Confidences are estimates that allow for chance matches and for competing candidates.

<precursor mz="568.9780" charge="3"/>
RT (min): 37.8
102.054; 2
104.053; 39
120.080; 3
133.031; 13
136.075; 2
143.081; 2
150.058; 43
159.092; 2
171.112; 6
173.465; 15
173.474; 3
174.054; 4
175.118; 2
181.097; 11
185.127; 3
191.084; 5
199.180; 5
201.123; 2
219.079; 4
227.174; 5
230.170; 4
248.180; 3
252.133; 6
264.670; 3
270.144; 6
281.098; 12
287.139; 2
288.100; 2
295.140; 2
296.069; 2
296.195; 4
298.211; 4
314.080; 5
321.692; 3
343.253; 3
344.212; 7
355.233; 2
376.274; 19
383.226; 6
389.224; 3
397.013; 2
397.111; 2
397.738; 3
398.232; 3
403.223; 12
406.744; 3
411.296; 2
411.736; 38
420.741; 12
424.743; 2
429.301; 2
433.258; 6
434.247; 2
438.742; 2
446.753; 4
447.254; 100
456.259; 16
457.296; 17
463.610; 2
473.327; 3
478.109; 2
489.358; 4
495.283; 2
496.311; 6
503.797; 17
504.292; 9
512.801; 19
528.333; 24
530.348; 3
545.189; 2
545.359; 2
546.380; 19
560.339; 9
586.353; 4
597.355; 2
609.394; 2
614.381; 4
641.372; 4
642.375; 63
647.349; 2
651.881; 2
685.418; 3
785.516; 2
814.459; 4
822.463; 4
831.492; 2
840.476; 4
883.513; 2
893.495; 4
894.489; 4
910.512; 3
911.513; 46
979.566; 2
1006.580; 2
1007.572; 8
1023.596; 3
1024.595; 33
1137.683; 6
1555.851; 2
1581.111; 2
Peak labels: 642.375 -> b4 | 911.513 -> b7 | 150.058 -> y1 | 104.053 -> immonium M | 1024.595 -> b8 | 528.333 -> b3 | 457.296 -> b2 | 281.098 -> y2 | 1007.572 -> b8-NH3 | 344.212 -> b1 | 252.133 -> PTA-H2O internal | 1137.683 -> b9 | 383.226 -> PTAL internal | 496.311 -> PTALL internal | 270.144 -> PTA internal | 298.211 -> ALL internal | 894.489 -> b7-NH3 | 614.381 -> a4 | 822.463 -> b6-H2O | 840.476 -> b6 | 230.170 -> whole tag | 893.495 -> b7-H2O | 429.301 -> a2 | 609.394 -> PTALLL internal | 1006.580 -> b8-H2O | 411.296 -> ALLL internal | 883.513 -> a7
Best match: (tmt)-NLANPTALLLSSMM
How sure: 99%
Alternatives: none
Theoretical neutral mass: 1703.9153 Da
Error: -1.8 ppm
Intensity explained: 43%
Backbone bonds with an ion: 10 of 13
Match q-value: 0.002
Protein match: Isocitrate dehydrogenase [NAD] subunit 2, mitochondrial (CTHT_0033640, G0S5U4)
Location: 320-333
Organism: Chaetomium thermophilum
Precursor neutral mass: 1703.912 Da
Residues the ladder does not order: P5-T6, L10-S12

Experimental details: The sample was prepared from Thermochaetoides thermophila. Experimental condition: strain: CGMCC 3.17990; material: mycelium; medium: CCM medium; time: 3 days growth; temperature: 30, 50 and 55 °C mixed in one TMT set; fraction: 12. The protease here was trypsin. Acquisition: HCD on Q Exactive Plus.